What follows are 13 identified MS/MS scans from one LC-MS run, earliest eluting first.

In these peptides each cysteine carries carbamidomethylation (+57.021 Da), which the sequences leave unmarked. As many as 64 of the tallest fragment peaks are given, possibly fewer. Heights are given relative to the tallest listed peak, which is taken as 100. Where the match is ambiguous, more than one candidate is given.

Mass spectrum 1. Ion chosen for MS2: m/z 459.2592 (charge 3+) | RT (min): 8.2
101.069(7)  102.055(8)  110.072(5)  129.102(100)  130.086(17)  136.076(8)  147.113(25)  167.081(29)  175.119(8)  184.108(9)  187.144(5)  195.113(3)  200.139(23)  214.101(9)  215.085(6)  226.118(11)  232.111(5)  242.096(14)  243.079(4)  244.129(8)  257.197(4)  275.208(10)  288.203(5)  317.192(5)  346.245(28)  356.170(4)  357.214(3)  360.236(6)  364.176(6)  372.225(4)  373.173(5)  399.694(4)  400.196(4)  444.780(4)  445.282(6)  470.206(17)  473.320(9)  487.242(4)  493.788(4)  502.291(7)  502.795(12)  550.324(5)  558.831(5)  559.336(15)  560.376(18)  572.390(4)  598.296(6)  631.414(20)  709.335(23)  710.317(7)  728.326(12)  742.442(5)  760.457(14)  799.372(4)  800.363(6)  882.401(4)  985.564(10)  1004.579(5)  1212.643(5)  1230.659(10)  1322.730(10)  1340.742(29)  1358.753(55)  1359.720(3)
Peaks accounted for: a1 at 101.069, imm(E) at 102.055, y1-H2O at 129.102, y1-NH3 at 130.086, y1 at 147.113, a2 at 232.111, b2-H2O at 242.096, b2-NH3 at 243.079, y2-H2O at 257.197, y2 at 275.208, y3 at 346.245, IDK internal at 357.214, b6-H2O++ at 364.176, DKE internal at 373.173, b7-H2O++ at 399.694, y8++ at 444.780, b4-H2O at 470.206, y9++ at 502.291, y10-NH3++ at 550.324, y10++ at 558.831, y5 at 560.376, b5-H2O at 598.296, y6 at 631.414, b6-NH3 at 728.326, y7-H2O at 742.442, y7 at 760.457, b7-NH3 at 799.372, y9-H2O at 985.564
ID: QMIDKEATIAKK [99%]
Modifications: none | Formula: C59H106N16O19S | Cleavages seen: 9 of 11 | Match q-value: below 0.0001 | Residues the ladder does not order: Q1-M2, T8-I9

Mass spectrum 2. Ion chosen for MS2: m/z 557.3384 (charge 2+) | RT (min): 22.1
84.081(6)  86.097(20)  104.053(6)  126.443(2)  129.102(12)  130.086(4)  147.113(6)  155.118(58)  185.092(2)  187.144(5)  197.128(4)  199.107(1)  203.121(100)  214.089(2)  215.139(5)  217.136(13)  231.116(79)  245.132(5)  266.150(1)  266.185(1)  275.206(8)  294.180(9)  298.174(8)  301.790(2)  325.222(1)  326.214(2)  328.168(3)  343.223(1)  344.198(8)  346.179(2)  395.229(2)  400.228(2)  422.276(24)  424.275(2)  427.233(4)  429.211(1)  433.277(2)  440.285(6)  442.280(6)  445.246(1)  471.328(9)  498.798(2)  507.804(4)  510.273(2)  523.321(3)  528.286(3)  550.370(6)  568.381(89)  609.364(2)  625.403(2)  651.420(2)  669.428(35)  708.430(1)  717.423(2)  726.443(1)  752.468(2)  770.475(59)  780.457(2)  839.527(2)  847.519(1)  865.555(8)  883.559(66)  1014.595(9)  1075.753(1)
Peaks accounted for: imm(K-NH3) at 84.081, imm(L/I) at 86.097, imm(M) at 104.053, y1-H2O at 129.102, y1-NH3 at 130.086, y1 at 147.113, LT-CO internal at 187.144, PV internal at 197.128, TP internal at 199.107, a2 at 203.121, LT internal at 215.139, ML-CO internal at 217.136, b2 at 231.116, ML internal at 245.132, y2 at 275.206, PPV internal at 294.180, PVK internal at 325.222, y6-H2O++ at 326.214, MLT-H2O internal at 328.168, b3 at 344.198, MLT internal at 346.179, TPPV internal at 395.229, PPVK internal at 422.276, b4-H2O at 427.233, y8-H2O++ at 433.277, y8++ at 442.280, b4 at 445.246, y4 at 471.328, y9-H2O++ at 498.798, y9++ at 507.804, b5-H2O at 528.286, y5 at 568.381, y6-H2O at 651.420, y6 at 669.428, y7-H2O at 752.468, y7 at 770.475, y8-H2O at 865.555, y8 at 883.559, y9 at 1014.595
ID: VMLTTPPVKK [99%]
Modifications: none | Formula: C51H92N12O13S | Cleavages seen: 8 of 9 | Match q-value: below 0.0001 | Residues the ladder does not order: P7-V8

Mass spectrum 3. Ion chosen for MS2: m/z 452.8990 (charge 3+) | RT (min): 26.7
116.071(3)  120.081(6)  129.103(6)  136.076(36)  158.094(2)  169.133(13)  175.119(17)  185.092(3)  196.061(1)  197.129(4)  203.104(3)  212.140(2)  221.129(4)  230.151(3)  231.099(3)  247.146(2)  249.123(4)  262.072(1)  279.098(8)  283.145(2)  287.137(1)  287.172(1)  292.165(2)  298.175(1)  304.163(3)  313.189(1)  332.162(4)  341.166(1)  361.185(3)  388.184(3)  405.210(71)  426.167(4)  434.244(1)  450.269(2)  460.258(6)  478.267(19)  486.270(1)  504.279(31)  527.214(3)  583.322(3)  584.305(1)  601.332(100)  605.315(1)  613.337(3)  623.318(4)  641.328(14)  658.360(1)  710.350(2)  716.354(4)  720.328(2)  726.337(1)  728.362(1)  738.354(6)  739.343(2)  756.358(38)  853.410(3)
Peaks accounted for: imm(F) at 120.081, imm(Y) at 136.076, y1-NH3 at 158.094, PV-CO internal at 169.133, y1 at 175.119, TT-H2O internal at 185.092, PV internal at 197.129, TT internal at 203.104, b2-H2O at 212.140, TF-CO internal at 221.129, b2 at 230.151, TE internal at 231.099, TF internal at 249.123, YD internal at 279.098, y2-NH3 at 287.137, y5-H2O++ at 292.165, PVT internal at 298.175, y2 at 304.163, b3-H2O at 313.189, y3-NH3 at 388.184, y3 at 405.210, FYD internal at 426.167, a4 at 450.269, b4-H2O at 460.258, b4 at 478.267, y4-H2O at 486.270, y4 at 504.279, TFYD internal at 527.214, y5-H2O at 583.322, y5-NH3 at 584.305, y5 at 601.332, a5 at 613.337, b5-H2O at 623.318, b5 at 641.328, y6 at 716.354, a6 at 728.362, b6-H2O at 738.354, b6 at 756.358, b7 at 853.410
ID: KTTFYDPVTER [99%]
Modifications: none | Formula: C61H93N15O20 | Cleavages seen: 8 of 10 | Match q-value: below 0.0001 | Residues the ladder does not order: K1-T2, T3-F4

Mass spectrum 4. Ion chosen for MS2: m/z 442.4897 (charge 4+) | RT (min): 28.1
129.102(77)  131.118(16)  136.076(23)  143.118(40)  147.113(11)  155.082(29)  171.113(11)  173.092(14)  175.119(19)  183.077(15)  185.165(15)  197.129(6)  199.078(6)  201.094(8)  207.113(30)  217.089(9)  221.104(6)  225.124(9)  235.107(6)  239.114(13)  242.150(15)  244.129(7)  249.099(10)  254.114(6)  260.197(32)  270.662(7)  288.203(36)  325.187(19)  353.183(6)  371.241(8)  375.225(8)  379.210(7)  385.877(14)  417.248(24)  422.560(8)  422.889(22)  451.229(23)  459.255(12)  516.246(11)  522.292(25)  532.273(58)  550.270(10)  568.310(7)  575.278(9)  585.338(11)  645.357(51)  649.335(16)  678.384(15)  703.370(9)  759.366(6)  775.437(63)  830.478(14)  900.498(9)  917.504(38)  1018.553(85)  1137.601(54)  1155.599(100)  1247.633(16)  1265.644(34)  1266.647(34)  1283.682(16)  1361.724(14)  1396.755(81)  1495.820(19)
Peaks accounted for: AV-CO internal at 143.118, AV internal at 171.113, a2 at 173.092, y1 at 175.119, b2-H2O at 183.077, HT-H2O internal at 221.104, HT internal at 239.114, LQ internal at 242.150, a3 at 244.129, b3-H2O at 254.114, y2 at 288.203, b4-H2O at 353.183, LQH internal at 379.210, y10+++ at 385.877, y3 at 417.248, y8++ at 459.255, y4 at 532.273, y5 at 645.357, y7 at 830.478, y8 at 917.504, y9 at 1018.553, y10-H2O at 1137.601, y10 at 1155.599, y11-NH3 at 1266.647, y11 at 1283.682, y12 at 1396.755, y13 at 1495.820
ID: EAAVLQHTSGKLDELR [99%]
Modifications: none | Formula: C75H127N23O26 | Cleavages seen: 12 of 15 | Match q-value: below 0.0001 | Residues the ladder does not order: E1-A3, G10-K11

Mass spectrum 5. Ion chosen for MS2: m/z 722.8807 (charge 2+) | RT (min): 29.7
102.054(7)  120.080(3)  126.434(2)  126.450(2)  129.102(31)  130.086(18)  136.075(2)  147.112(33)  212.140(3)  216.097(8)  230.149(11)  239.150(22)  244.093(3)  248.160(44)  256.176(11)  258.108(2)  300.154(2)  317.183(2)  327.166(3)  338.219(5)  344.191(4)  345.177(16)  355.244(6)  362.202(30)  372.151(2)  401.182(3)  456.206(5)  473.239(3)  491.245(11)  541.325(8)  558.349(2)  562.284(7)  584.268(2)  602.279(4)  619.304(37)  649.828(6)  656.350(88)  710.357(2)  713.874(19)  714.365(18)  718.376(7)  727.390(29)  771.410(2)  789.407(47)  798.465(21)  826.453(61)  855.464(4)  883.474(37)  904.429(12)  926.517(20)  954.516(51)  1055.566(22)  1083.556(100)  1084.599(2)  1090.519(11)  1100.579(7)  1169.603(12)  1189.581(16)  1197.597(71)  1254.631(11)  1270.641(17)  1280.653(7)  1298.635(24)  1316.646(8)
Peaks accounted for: imm(E) at 102.054, y1-H2O at 129.102, y1-NH3 at 130.086, y1 at 147.112, NT internal at 216.097, y2-H2O at 230.149, b2-NH3 at 239.150, EN internal at 244.093, y2 at 248.160, b2 at 256.176, GAE internal at 258.108, b3-NH3 at 338.219, y3-H2O at 344.191, y3-NH3 at 345.177, b3 at 355.244, y3 at 362.202, GAEN internal at 372.151, VWD internal at 401.182, y4-H2O at 473.239, y4 at 491.245, b4 at 541.325, y5 at 562.284, y6-NH3 at 602.279, y6 at 619.304, b12++ at 649.828, b5 at 656.350, b6-NH3 at 710.357, prec-H2O++ at 713.874, prec-NH3++ at 714.365, y7 at 718.376, b6 at 727.390, y8 at 789.407, a7 at 798.465, b7 at 826.453, b8 at 883.474, y9 at 904.429, a9 at 926.517, b9 at 954.516, a10 at 1055.566, b10 at 1083.556, y10 at 1090.519, a11 at 1169.603, y11 at 1189.581, b11 at 1197.597, b12 at 1298.635
ID: VRVWDAVGAENTK [99%]
Modifications: none | Formula: C63H101N19O20 | Cleavages seen: 11 of 12 | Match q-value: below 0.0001 | Residues the ladder does not order: V1-R2

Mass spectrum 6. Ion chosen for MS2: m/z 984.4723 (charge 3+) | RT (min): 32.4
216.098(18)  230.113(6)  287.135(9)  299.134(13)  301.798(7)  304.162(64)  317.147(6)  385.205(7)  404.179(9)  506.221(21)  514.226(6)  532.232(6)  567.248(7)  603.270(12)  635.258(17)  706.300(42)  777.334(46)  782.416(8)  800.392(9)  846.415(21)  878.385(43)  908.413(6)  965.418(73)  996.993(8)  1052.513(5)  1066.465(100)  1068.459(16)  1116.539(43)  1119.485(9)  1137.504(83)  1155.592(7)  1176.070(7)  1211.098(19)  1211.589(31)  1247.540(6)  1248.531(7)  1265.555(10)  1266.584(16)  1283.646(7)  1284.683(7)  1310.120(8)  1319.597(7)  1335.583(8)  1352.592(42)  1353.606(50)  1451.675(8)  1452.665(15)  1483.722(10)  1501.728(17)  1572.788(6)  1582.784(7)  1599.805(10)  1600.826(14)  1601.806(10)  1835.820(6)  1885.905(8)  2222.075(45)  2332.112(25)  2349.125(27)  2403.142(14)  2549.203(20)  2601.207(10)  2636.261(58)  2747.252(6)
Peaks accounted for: QS internal at 216.098, TQ internal at 230.113, y2-NH3 at 287.135, b3-H2O at 299.134, y2 at 304.162, b3 at 317.147, PSSL internal at 385.205, b4 at 404.179, y4 at 506.221, b5-H2O at 514.226, b5 at 532.232, b6 at 603.270, y5 at 635.258, y6 at 706.300, y7 at 777.334, y8 at 878.385, y9 at 965.418, y10 at 1066.465, b10 at 1116.539, y11-H2O at 1119.485, y11 at 1137.504, y12-H2O at 1247.540, y12-NH3 at 1248.531, y12 at 1265.555, y13 at 1352.592, y13 iso1 at 1353.606, y14 at 1451.675, b14-NH3 at 1483.722, b15-NH3 at 1582.784, b15 at 1599.805, y22-NH3 at 2332.112, y22 at 2349.125, y23-NH3 at 2403.142
ID: STQSQAQTQRPSSLVSQATSTAAESDER [99%]
Modifications: none | Formula: C116H195N39O51 | Cleavages seen: 17 of 27 | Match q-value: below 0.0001 | Residues the ladder does not order: S1-Q3, Q7-R10, P11-L14, S25-D26, E27-R28

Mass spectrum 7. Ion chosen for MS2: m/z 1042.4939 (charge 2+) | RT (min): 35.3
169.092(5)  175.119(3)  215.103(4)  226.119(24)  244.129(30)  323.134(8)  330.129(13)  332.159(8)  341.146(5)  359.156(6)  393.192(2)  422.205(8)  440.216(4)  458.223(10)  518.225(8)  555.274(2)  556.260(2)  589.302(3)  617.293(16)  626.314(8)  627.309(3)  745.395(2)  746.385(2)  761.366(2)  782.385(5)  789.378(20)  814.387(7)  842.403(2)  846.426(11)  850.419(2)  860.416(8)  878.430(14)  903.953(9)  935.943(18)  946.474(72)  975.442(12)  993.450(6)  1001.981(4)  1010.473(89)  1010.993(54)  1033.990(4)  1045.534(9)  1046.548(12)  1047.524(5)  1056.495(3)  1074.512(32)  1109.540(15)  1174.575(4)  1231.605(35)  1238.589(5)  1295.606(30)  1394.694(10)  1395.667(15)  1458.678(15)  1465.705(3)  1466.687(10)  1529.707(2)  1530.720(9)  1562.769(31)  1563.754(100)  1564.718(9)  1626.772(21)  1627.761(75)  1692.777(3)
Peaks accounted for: y1 at 175.119, b2 at 215.103, b3 at 330.129, PAY internal at 332.159, DDK internal at 359.156, y3 at 393.192, b4-H2O at 440.216, b4 at 458.223, PAYGE internal at 518.225, b5 at 555.274, y4 at 556.260, PAYGEV internal at 617.293, b6 at 626.314, b7 at 789.378, y9-CH4SO at 946.474, b9 at 975.442, y9-NH3 at 993.450, y9 at 1010.473, b10-H2O at 1056.495, b10 at 1074.512, y10 at 1109.540, y12-CH4SO at 1231.605, y11 at 1238.589, y12 at 1295.606, y13 at 1458.678, y14-CH4SO at 1465.705, y14 at 1529.707, y15-CH4SO at 1562.769, y15 at 1626.772
ID: VDDKPAYGEVPGTQAYAM[Oxidation]R [99%]
Modifications: oxidation on M18 | Formula: C90H138N24O31S | Cleavages seen: 12 of 18 | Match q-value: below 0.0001 | Residues the ladder does not order: V1-D2, P11-A15, A17-M18

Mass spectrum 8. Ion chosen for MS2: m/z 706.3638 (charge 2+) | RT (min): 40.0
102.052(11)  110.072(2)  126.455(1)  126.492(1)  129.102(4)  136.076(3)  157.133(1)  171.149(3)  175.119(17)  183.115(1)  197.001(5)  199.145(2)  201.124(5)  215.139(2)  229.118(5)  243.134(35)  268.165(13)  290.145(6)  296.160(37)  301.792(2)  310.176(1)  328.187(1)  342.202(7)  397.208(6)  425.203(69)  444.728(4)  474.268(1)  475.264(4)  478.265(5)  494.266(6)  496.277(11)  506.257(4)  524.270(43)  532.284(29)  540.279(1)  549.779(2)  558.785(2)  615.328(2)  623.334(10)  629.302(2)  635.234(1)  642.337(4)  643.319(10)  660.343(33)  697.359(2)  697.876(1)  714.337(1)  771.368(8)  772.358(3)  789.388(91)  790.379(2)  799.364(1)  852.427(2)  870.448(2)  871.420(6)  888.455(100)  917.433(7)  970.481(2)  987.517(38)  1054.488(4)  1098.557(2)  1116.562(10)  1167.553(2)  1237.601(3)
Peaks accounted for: VV-CO internal at 171.149, y1 at 175.119, VV internal at 199.145, EV-CO internal at 201.124, LE-CO internal at 215.139, EV internal at 229.118, LE internal at 243.134, a3 at 268.165, y2 at 290.145, b3 at 296.160, EVV-H2O internal at 310.176, EVV internal at 328.187, LEV internal at 342.202, a4 at 397.208, b4 at 425.203, y8++ at 444.728, y4 at 475.264, y9++ at 494.266, a5 at 496.277, b5-H2O at 506.257, b5 at 524.270, y5 at 532.284, y10-H2O++ at 549.779, y10++ at 558.785, y11++ at 615.328, b6 at 623.334, y6-H2O at 642.337, y6-NH3 at 643.319, y6 at 660.343, prec-H2O++ at 697.359, y7-H2O at 771.368, y7-NH3 at 772.358, y7 at 789.388, y8-H2O at 870.448, y8-NH3 at 871.420, y8 at 888.455, y9-NH3 at 970.481, y9 at 987.517, y10-H2O at 1098.557, y10 at 1116.562, b12 at 1237.601
ID: [Gln->pyro-Glu]-QALEVVEQGGKDR [99%]
Modifications: cyclisation to pyroglutamate on the N-terminus | Formula: C59H98N18O22 | Cleavages seen: 10 of 12 | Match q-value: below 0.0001 | Residues the ladder does not order: Q1-A2, G10-K11

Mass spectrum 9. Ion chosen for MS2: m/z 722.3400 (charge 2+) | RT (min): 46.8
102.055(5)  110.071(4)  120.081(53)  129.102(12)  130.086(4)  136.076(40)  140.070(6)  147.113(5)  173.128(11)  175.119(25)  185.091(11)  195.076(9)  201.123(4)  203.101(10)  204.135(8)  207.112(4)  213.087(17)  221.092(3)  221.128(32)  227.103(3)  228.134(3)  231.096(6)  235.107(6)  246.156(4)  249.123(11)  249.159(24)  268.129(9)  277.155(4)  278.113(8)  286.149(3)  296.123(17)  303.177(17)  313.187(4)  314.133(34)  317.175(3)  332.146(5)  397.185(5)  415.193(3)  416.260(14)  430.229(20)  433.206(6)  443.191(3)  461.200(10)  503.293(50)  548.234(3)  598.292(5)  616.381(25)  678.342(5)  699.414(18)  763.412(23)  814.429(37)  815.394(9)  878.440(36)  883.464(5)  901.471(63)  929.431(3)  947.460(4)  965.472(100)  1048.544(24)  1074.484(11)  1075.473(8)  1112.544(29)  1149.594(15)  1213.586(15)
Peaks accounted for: a1 at 102.055, imm(F) at 120.081, LS-CO internal at 173.128, y1 at 175.119, LS internal at 201.123, a2 at 203.101, FS-CO internal at 207.112, b2-H2O at 213.087, TF-CO internal at 221.128, b2 at 231.096, FS internal at 235.107, TF internal at 249.123, y2-NH3 at 286.149, y2 at 303.177, b3-H2O at 314.133, b3 at 332.146, y3 at 416.260, b4-H2O at 461.200, y4 at 503.293, b5-H2O at 548.234, y10-H2O++ at 598.292, y5 at 616.381, y6-CH4SO at 699.414, y6 at 763.412, y7 at 878.440, y8-CH4SO at 901.471, y8-H2O at 947.460, y8 at 965.472, y9-CH4SO at 1048.544, y9 at 1112.544, y10-CH4SO at 1149.594, y10 at 1213.586
ID: ETTFSDM[Oxidation]LSLQR [99%]
Modifications: oxidation on M7 | Formula: C60H98N16O23S | Cleavages seen: 10 of 11 | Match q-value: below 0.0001 | Residues the ladder does not order: E1-T2

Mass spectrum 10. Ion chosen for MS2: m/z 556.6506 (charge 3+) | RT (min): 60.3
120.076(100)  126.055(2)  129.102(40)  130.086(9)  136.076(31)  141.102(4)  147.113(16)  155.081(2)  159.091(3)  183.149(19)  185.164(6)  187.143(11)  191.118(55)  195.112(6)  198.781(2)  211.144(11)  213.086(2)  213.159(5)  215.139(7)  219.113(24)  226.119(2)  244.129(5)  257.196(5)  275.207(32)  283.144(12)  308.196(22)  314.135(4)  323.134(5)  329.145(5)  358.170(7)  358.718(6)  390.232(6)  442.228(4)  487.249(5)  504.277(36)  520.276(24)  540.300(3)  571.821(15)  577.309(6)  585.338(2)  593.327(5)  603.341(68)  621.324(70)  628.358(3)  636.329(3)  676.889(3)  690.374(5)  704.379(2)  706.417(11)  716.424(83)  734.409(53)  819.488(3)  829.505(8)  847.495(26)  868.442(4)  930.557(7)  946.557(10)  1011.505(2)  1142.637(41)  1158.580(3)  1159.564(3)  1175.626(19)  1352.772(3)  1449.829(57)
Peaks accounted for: y1-H2O at 129.102, y1-NH3 at 130.086, y1 at 147.113, PL-CO internal at 183.149, LV-CO internal at 185.164, TI-CO internal at 187.143, a2 at 191.118, PP internal at 195.112, PL internal at 211.144, PD internal at 213.086, LV internal at 213.159, TI internal at 215.139, b2 at 219.113, y4-NH3++ at 244.129, y2-H2O at 257.196, y2 at 275.207, PPL internal at 308.196, PDT internal at 314.135, VND internal at 329.145, NDK internal at 358.170, y6++ at 358.718, y3 at 390.232, LVND internal at 442.228, y4-NH3 at 487.249, y4 at 504.277, PPLPD internal at 520.276, PDTIL internal at 540.300, y10++ at 571.821, y5-H2O at 585.338, y5 at 603.341, PPLPDT internal at 621.324, y11++ at 628.358, y12++ at 676.889, y6 at 716.424, y7 at 829.505, y8 at 930.557, y10 at 1142.637, y12 at 1352.772, y13 at 1449.829
ID: FAPPLPDTILVNDKK [99%]
Modifications: none | Formula: C78H126N18O22 | Cleavages seen: 12 of 14 | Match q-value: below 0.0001 | Residues the ladder does not order: F1-A2, P6-D7

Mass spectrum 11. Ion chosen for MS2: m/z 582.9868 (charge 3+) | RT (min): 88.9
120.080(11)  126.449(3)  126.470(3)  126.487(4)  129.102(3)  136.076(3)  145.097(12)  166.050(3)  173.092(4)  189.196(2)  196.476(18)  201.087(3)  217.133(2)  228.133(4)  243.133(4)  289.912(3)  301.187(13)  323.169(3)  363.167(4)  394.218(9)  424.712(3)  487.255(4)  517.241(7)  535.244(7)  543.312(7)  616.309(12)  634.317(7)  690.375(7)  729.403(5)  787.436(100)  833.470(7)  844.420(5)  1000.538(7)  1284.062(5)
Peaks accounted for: imm(F) at 120.080, y1-H2O at 129.102, a2 at 145.097, b2 at 173.092, LN internal at 228.133, LE internal at 243.133, y3 at 301.187, TGGF internal at 363.167, y7++ at 394.218, PFLE internal at 487.255, b6-H2O at 517.241, b6 at 535.244, y5 at 543.312, b7-H2O at 616.309, b7 at 634.317, y6 at 690.375, b8-H2O at 729.403, y7 at 787.436, b9-NH3 at 844.420, y9 at 1000.538
ID: TATGGFVLNVPFLEGPK [99%]
Modifications: none | Formula: C82H127N19O23 | Cleavages seen: 8 of 16 | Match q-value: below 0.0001 | Residues the ladder does not order: T1-A2, T3-F6, N9-V10, L13-E14, G15-K17

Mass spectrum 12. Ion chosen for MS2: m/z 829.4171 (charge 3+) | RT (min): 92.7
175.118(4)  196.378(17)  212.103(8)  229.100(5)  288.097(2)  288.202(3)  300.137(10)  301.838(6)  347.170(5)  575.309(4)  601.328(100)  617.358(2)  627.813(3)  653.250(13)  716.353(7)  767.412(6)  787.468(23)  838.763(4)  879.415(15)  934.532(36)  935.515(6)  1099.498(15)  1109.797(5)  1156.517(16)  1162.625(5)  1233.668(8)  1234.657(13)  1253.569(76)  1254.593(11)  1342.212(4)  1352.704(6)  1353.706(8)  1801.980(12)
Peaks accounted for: y1 at 175.118, PGG internal at 212.103, PM internal at 229.100, y2 at 288.202, PMA internal at 300.137, b5 at 575.309, y5 at 601.328, PGGYYD internal at 653.250, y6 at 716.353, b7 at 787.468, y7 at 879.415, b8 at 934.532, y9 at 1099.498, y10 at 1156.517, b10 at 1162.625, b11 at 1233.668, y11 at 1253.569
ID: KAFDLLVFPMAPGGYYDPSELR [99%]
Modifications: none | Formula: C117H172N26O32S | Cleavages seen: 12 of 21 | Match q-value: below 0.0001 | Residues the ladder does not order: K1-L5, L6-V7, P9-M10, G14-Y15, P18-E20

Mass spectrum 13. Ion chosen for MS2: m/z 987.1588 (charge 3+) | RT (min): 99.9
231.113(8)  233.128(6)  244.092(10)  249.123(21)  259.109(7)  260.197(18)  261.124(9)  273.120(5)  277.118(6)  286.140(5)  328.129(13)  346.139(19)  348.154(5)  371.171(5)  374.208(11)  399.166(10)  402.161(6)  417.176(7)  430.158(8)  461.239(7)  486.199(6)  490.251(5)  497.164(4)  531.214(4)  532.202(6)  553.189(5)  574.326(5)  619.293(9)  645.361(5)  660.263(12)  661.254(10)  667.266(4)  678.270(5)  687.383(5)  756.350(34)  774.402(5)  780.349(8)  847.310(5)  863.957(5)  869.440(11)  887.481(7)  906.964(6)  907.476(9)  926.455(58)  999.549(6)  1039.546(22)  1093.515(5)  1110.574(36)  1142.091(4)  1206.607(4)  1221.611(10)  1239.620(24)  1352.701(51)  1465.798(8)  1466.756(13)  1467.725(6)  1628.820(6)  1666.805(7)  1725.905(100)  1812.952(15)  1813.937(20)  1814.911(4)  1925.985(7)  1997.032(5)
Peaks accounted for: PY-CO internal at 233.128, NE internal at 244.092, a2 at 249.123, b2-H2O at 259.109, y2 at 260.197, PY internal at 261.124, SAN internal at 273.120, b2 at 277.118, GEV internal at 286.140, b3-H2O at 346.139, SPY internal at 348.154, PYL internal at 374.208, SANE internal at 402.161, b4-H2O at 417.176, NEGE internal at 430.158, LSPY internal at 461.239, y4 at 490.251, HEDD internal at 497.164, b5-H2O at 531.214, b5-NH3 at 532.202, y5 at 619.293, b6-H2O at 660.263, b6-NH3 at 661.254, b6 at 678.270, y6 at 756.350, b8-NH3 at 847.310, y7 at 869.440, y16++ at 906.964, y8 at 926.455, y9 at 1039.546, y10 at 1110.574, y11-H2O at 1221.611, y11 at 1239.620, y12 at 1352.701, y13 at 1465.798, y15 at 1725.905, y16 at 1812.952, y17 at 1925.985, y18 at 1997.032
ID: EFSANEGEVALSPYLLEALGIHEDDIK [99%]
Modifications: none | Formula: C132H203N31O46 | Cleavages seen: 17 of 26 | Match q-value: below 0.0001 | Residues the ladder does not order: E1-F2, S3-E6, G7-V9, P13-Y14, I26-K27

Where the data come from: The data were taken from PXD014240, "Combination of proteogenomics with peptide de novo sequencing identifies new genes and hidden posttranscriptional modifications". Sample species: Sordaria macrospora. Experimental condition: strain: R19027 (wild type); genotype: wild type; genome: PRJNA391581; material: mycelium; time: 7 days; medium: BMM liquid medium; method: trypsin digestion, pH 8. Protease: trypsin.